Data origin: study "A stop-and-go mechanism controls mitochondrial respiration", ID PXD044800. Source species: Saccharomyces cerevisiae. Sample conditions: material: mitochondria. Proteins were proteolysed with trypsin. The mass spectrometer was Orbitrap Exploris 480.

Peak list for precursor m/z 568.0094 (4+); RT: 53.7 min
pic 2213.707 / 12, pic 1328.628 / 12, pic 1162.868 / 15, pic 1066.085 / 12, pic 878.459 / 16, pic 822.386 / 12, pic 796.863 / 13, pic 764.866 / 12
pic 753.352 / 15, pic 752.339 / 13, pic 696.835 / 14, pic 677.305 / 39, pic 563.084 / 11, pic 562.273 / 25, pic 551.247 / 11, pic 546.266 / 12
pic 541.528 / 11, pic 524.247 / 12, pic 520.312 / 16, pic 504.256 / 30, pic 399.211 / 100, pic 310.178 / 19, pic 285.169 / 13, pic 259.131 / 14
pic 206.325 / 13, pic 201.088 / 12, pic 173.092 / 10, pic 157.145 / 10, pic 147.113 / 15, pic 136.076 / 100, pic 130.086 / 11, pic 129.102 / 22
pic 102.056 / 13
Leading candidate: RGANYDAEEM(+15.99)THDDKPLYK, 0.99
PTMs: oxidation on M10 | Calculated monoisotopic mass: 2268.0117 Da | Cleavages seen: 9 of 18 | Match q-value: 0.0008 | Taxon: Saccharomyces cerevisiae | Observed mass: 2268.008 Da
Explained peaks: 102.056 immonium E, 129.102 y1-H2O, 130.086 y1-NH3, 136.076 immonium Y, 147.113 y1, 173.092 int AE-CO, 201.088 int AE, 285.169 b3, 310.178 y2, 399.211 b4, 520.312 y4, 562.273 b5, 677.305 b6, 696.835 y11++, 752.339 y12-H2O++, 764.866 y13-CH4SO++, 796.863 y13++, 878.459 y7